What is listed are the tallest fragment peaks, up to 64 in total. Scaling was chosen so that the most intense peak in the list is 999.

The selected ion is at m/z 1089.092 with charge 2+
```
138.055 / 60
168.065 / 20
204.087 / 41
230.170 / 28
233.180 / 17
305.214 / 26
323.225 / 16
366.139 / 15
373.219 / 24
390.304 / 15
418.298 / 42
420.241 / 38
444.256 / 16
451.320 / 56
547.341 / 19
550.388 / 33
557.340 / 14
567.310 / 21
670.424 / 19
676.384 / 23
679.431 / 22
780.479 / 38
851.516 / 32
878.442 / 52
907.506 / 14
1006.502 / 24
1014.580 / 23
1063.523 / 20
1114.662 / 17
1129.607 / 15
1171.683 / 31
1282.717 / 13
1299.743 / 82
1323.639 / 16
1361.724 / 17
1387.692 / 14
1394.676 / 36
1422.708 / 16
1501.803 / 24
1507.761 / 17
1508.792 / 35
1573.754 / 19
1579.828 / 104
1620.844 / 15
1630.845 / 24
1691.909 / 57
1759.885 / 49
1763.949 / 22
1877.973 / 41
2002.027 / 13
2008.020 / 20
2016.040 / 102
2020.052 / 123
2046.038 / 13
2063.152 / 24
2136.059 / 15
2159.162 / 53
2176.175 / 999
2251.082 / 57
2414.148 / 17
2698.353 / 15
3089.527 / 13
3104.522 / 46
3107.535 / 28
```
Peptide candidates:
  [+304.2071]-IEESDQGPYAIILAPTR (99%)
Molecular formula: C91[13C]7H158N22[15N]2O31 | Theoretical neutral mass: 2176.1700 Da | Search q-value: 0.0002 | Stretches of unproven order: S4-D5, P8-Y9, P15-R17
Assigned peaks:
```
138.055 / 60 = ?
168.065 / 20 = ?
204.087 / 41 = ?
230.170 / 28 = ?
233.180 / 17 = ?
305.214 / 26 = cleaved tag
323.225 / 16 = ?
366.139 / 15 = ?
373.219 / 24 = y3
390.304 / 15 = a1
418.298 / 42 = b1
420.241 / 38 = ?
444.256 / 16 = y4
451.320 / 56 = ?
547.341 / 19 = b2
550.388 / 33 = ?
557.340 / 14 = y5
567.310 / 21 = ?
670.424 / 19 = y6
676.384 / 23 = b3
679.431 / 22 = ?
780.479 / 38 = ?
851.516 / 32 = ?
878.442 / 52 = b5
907.506 / 14 = ?
1006.502 / 24 = b6
1014.580 / 23 = ?
1063.523 / 20 = b7
1114.662 / 17 = y10
1129.607 / 15 = ?
1171.683 / 31 = y11
1282.717 / 13 = y12-NH3
1299.743 / 82 = y12
1323.639 / 16 = b9
1361.724 / 17 = ?
1387.692 / 14 = ?
1394.676 / 36 = b10
1422.708 / 16 = ?
1501.803 / 24 = y14
1507.761 / 17 = b11
1508.792 / 35 = ?
1573.754 / 19 = ?
1579.828 / 104 = ?
1620.844 / 15 = b12
1630.845 / 24 = y15
1691.909 / 57 = ?
1759.885 / 49 = y16
1763.949 / 22 = ?
1877.973 / 41 = ?
2002.027 / 13 = ?
2008.020 / 20 = ?
2016.040 / 102 = ?
2020.052 / 123 = ?
2046.038 / 13 = ?
2063.152 / 24 = ?
2136.059 / 15 = ?
2159.162 / 53 = ?
2176.175 / 999 = ?
2251.082 / 57 = ?
2414.148 / 17 = ?
2698.353 / 15 = ?
3089.527 / 13 = ?
3104.522 / 46 = ?
3107.535 / 28 = ?
```

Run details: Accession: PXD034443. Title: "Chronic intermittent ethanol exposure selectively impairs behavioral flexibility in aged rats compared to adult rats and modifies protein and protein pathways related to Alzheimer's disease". The biological source of the sample is Rattus norvegicus. Experimental condition: material: hippocampus; time: aged (70 weeks old at start); tmt mix: ethanol gavage and water gavage rats; fraction: 23. Digested with trypsin. These spectra were measured on Q Exactive HF.